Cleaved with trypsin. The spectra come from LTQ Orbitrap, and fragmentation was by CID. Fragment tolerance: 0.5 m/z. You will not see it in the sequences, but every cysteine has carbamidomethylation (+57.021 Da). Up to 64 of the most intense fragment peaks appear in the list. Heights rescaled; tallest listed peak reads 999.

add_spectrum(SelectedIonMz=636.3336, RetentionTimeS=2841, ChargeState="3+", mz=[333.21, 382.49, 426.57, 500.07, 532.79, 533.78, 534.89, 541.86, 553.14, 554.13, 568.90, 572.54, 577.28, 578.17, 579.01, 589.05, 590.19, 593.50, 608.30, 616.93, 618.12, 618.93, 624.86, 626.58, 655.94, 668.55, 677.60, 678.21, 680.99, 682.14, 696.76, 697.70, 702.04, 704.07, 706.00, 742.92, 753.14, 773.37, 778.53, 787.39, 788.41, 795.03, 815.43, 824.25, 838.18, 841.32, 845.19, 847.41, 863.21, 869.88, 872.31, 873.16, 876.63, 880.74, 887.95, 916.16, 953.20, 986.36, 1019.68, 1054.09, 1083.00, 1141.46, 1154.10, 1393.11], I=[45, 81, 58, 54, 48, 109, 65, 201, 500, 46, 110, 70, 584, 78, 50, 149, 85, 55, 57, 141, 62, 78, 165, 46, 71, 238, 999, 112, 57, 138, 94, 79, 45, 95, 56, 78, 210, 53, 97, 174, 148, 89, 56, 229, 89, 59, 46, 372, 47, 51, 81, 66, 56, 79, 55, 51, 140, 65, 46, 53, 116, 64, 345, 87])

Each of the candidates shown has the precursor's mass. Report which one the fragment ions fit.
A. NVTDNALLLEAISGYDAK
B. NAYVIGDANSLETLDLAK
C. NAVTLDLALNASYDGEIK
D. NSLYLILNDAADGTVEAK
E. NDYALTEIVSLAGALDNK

Chosen: A (NVTDNALLLEAISGYDAK). b and y ions with a match: 10 for A, 1 for B, 0 for C, 1 for D and 4 for E.

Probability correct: 99%
Ions assigned:
333.21: y3 +DAK
553.14: y5 +GY
753.14: y7 +IS
824.25: y8 +A
953.20: y9 +E
533.78: y10^2+ +L
682.14: y13^2+ +ALL
847.41: y16^2+ +TDN
841.32: b8
677.60: b13^2+
845.19: b16^2+ +GYD
880.74: b17^2+ +A
838.18: y16-18^2+
568.90: b11-18^2+
554.13: y5 isotope